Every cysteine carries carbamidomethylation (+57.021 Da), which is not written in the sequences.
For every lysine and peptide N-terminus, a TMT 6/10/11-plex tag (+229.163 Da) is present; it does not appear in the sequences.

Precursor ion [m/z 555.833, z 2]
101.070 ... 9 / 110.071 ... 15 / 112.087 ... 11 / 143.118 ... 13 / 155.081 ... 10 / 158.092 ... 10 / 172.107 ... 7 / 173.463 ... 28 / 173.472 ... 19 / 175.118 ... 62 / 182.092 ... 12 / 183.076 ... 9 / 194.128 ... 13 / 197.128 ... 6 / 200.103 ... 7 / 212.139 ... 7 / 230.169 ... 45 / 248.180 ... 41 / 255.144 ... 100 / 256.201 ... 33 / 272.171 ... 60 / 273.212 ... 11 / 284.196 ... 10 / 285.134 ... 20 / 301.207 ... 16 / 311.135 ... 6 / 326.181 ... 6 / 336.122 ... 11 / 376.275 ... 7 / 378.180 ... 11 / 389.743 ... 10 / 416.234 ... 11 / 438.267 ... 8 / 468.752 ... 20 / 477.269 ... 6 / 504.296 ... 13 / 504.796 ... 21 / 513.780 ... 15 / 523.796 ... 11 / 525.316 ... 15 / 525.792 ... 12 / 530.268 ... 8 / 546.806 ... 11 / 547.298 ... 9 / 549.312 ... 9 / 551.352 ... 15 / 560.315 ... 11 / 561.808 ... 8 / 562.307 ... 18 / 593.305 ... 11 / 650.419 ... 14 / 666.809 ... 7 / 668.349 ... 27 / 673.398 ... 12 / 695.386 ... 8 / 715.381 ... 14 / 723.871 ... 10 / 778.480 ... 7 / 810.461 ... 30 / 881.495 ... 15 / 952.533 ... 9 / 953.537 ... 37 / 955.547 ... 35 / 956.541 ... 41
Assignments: y1+ = 175.118, tag ion = 230.169, y7+ = 810.461, b1+ = 301.207, immonium H = 110.071, b3+ = 551.352, b4+ = 650.419, y6+ = 673.398, y5+ = 560.315, a1+ = 273.212, immonium R-NH3 = 112.087, y1-NH3+ = 158.092, b5++ = 389.743, immonium Q = 101.070, b2+ = 438.267, b5+ = 778.480
Candidate: AHLVQASR
Conf.: 0.99
Elemental formula: C45[13C]4H84N15[15N]O13; Bond coverage: 6 of 7

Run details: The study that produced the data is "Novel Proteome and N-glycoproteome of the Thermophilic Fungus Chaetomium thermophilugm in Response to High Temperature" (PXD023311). The biological source of the sample is Thermochaetoides thermophila. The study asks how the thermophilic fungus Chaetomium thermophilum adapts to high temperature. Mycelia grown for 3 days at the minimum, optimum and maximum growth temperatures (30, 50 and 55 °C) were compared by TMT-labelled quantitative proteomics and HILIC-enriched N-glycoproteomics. Experimental condition: strain: CGMCC 3.17990; material: mycelium; medium: CCM medium; time: 3 days growth; temperature: 30, 50 and 55 °C mixed in one TMT set; fraction: 4. Digestion of the proteins employed trypsin. Measured on Q Exactive Plus (HCD).